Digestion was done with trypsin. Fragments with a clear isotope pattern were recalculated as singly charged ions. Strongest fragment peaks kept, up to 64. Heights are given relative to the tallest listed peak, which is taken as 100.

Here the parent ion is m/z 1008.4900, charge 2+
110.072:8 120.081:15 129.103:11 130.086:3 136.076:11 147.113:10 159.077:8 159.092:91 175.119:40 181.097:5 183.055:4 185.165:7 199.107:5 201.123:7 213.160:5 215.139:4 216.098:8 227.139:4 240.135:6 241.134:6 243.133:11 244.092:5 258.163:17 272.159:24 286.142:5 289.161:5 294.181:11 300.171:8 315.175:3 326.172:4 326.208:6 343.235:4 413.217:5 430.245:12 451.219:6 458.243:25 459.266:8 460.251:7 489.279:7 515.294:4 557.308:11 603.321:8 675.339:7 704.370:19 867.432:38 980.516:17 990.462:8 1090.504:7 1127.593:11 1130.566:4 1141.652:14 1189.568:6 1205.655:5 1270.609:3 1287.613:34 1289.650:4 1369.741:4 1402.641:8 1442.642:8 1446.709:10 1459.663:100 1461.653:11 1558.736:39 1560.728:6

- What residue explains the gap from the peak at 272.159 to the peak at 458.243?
  Between the peaks lies a gap of 186.084, matching tryptophan (W), for which the residue mass is 186.079.

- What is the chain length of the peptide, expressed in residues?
  Its length is 17 residues.

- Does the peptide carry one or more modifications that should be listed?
  Yes, as follows: carbamidomethylation on C8.

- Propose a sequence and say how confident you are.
  - TGLWVGDC[Carbamidomethyl]FIYTNSLNR (confidence 99%)

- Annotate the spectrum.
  {"y1": 175.119, "y2": 289.161, "y4": 489.279, "y5": 603.321, "y6": 704.370, "y7": 867.432, "y8": 980.516, "y9": 1127.593, "y10": 1287.613, "y11": 1402.641, "y12": 1459.663, "y13": 1558.736, "b2": 159.077, "b3": 272.159, "b4": 458.243, "b5": 557.308, "y12-NH3": 1442.642, "a4": 430.245, "internal SL": 201.123, "internal TN": 216.098, "internal LW": 300.171, "imm(F)": 120.081, "imm(Y)": 136.076, "imm(W)": 159.092}

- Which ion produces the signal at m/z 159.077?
  m/z 159.077: b2, the first 2 residues (TG), charge 1+.

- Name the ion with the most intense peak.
  You are looking at y12 at m/z 1459.663, which corresponds to the last 12 residues (GDCFIYTNSLNR), charge 1+.